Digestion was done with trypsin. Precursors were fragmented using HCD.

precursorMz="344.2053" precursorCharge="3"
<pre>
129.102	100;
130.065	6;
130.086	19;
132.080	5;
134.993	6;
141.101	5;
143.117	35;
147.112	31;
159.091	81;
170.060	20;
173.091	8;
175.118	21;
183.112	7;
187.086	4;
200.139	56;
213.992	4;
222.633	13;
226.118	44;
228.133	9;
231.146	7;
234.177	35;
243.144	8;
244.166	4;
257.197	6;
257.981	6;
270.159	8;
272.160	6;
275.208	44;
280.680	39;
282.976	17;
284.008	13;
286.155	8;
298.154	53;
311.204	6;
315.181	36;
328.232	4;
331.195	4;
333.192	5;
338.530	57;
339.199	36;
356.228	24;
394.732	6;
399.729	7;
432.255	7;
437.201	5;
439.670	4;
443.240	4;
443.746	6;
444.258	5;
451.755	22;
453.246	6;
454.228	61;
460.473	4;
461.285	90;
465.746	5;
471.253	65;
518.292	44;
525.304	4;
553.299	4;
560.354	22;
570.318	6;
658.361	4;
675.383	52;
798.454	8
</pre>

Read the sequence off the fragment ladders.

With a charge of 3+, the precursor at m/z 344.2053 amounts to 1029.594 Da as a neutral molecule.

y fragments, read from the C-terminus, starting with one water and one proton (19.018):
y1 147.112: +128.094 = K
y2 275.208: +128.096 = K
y3 461.285: +186.077 = W
y4 560.354: +99.069 = V
y5 675.383: +115.029 = D
What is left from the last y ion to MH+: 355.22 = a gap, not read here

The b-ion series, read from the N-terminus, with a start of 1.007 (one proton):
b2 243.144: +242.137 = a gap that fits E + L/I, or K + N (order open)
b3 356.228: +113.084 = L/I
b4 471.253: +115.025 = D
b5 570.318: +99.065 = V
From the final b ion to the whole peptide (MH+ minus water): 442.27 = a gap, not read here

Partial sequence: [242.137 Da]LDVWKK. Leu and Ile weigh the same, so both are written L.

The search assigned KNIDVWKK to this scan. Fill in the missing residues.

KN accounts for the 242.137 gap (calc. 242.138).
Its calculated mass is 1029.597 Da, and the precursor gives 1029.594.

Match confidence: 0.99
Ion assignments:
* 147.112 = y1
* 275.208 = y2
* 461.285 = y3
* 231.146 = y3++
* 560.354 = y4
* 280.680 = y4++
* 675.383 = y5
* 394.732 = y6++
* 451.755 = y7++
* 243.144 = b2
* 356.228 = b3
* 471.253 = b4
* 570.318 = b5
* 129.102 = y1-H2O
* 130.086 = y1-NH3
* 257.197 = y2-H2O
* 444.258 = y3-NH3
* 222.633 = y3-NH3++
* 443.240 = y7-NH3++
* 226.118 = b2-NH3
* 339.199 = b3-NH3
* 453.246 = b4-H2O
* 454.228 = b4-NH3
* 553.299 = b5-NH3
* 328.232 = a3
* 338.530 = parent-NH3+++
* 200.139 = int. NI-CO
* 228.133 = int. NI
* 286.155 = int. VW
* 315.181 = int. WK
* 159.091 = Imm-W